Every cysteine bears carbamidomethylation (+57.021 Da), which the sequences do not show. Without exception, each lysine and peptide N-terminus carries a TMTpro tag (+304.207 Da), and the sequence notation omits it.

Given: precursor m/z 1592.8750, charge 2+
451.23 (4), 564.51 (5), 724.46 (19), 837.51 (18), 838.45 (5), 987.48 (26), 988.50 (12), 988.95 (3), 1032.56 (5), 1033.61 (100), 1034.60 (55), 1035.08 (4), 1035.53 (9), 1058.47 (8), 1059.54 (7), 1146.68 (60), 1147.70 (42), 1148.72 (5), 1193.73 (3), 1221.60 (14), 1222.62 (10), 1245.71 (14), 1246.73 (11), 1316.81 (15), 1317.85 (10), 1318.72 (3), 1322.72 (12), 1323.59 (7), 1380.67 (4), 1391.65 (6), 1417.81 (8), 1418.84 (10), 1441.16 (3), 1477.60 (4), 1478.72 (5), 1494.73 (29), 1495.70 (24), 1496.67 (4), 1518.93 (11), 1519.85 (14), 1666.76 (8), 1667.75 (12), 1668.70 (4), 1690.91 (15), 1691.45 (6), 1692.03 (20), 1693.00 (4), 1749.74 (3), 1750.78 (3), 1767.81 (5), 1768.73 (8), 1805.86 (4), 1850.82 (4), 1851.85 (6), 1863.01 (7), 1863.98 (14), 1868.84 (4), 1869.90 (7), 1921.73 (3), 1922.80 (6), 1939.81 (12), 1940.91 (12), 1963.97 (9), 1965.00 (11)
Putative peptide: VGGGPLSDAYTGDTATTAVLPVLCLK
Estimated probability: 0.99
Theoretical neutral mass: 3183.7346 Da | Precursor error: +0.3 ppm | Explained intensity: 79% | Cleavages seen: 16 of 25 | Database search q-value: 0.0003 | Protein: Flagellar hook-length control protein FliK (KY5_7610, A0A291QM47) | Measured neutral mass: 3183.735 Da
Fragment assignments:
451.23 → y(1) +K
564.51 → y(2) +L
724.46 → y(3) +C
837.51 → y(4) +L
1033.61 → y(6) +PV
1146.68 → y(7) +L
1245.71 → y(8) +V
1316.81 → y(9) +A
1417.81 → y(10) +T
1518.93 → y(11) +T
1690.91 → y(13) +TA
1805.86 → y(14) +D
1863.01 → y(15) +G
1963.97 → y(16) +T
987.48 → b(8)
1058.47 → b(9) +A
1221.60 → b(10) +Y
1322.72 → b(11) +T
1494.73 → b(13) +GD
1666.76 → b(15) +TA
1767.81 → b(16) +T
1868.84 → b(17) +T
1939.81 → b(18) +A
1749.74 → b(16)-H2O
1850.82 → b(17)-H2O
1851.85 → b(17)-NH3
1193.73 → a(10)
838.45 → y(4) 13C
988.50 → b(8) 13C
1034.60 → y(6) 13C
1147.70 → y(7) 13C
1222.62 → b(10) 13C
1246.73 → y(8) 13C
1317.85 → y(9) 13C
1323.59 → b(11) 13C
1495.70 → b(13) 13C
1750.78 → b(16)-H2O 13C
1940.91 → b(18) 13C
1965.00 → y(16) 13C

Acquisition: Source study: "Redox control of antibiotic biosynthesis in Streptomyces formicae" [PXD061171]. The sample was prepared from Streptomyces formicae. Sample conditions: material: whole-cell biomass; medium: SFM agar; time: 5 days growth. Proteins were proteolysed with trypsin. MS/MS on Orbitrap Eclipse, fragmentation by CID. Fragment m/z values are accurate only to about 0.5.